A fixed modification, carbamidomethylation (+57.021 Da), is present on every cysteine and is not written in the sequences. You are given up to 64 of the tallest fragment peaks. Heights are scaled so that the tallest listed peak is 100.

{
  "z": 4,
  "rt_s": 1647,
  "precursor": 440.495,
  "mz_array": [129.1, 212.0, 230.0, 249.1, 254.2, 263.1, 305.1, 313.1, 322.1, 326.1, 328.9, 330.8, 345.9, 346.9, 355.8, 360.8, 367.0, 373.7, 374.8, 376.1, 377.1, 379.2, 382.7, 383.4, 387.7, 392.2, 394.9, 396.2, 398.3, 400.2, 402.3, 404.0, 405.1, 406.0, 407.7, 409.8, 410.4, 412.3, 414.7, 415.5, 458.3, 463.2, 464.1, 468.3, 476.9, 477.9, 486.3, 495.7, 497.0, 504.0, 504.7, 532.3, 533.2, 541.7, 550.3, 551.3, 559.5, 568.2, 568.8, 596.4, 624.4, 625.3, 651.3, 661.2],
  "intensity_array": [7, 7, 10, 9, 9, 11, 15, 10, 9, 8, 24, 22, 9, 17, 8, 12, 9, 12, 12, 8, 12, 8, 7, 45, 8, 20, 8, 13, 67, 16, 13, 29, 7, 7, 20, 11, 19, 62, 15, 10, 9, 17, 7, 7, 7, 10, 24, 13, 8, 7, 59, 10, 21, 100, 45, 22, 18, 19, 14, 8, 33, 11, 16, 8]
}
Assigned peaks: 376.1 y3 +SRN; 463.2 y4 +S; 550.3 y5 +S; 504.7 y9++; 568.2 y10++ +K; 412.3 y11+++ +V; 624.4 b6; 541.7 b10++; 464.1 y4 13C; 551.3 y5 13C; 625.3 b6 13C
Proposed sequence: ARLSPVKSNKQSSSRN
P(correct): 99%
Runners-up: n/a
Chemical formula: C71H127N27O25 | Calculated mass: 1757.9496 Da | Intensity explained: 34% | Backbone bonds with an ion: 7 of 15 | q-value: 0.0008 | Source protein: 3-isopropylmalate dehydratase (leu2, O14289) | Position in protein: 741-756 | Taxon: Schizosaccharomyces pombe | Neutral mass: 1757.951 Da | Specificity: one end was not made by the enzyme

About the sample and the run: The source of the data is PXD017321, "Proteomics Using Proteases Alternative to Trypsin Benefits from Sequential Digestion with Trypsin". The sample is from Schizosaccharomyces pombe OY26. Conditions of this sample: strain: oy26; material: whole cell lysate; extract: in-gel digest with AspN. Proteins were subjected to digestion with Asp-N. Instrument: LTQ Orbitrap Elite; fragmentation: CID. The fragment scans are low resolution (about ±0.5 m/z).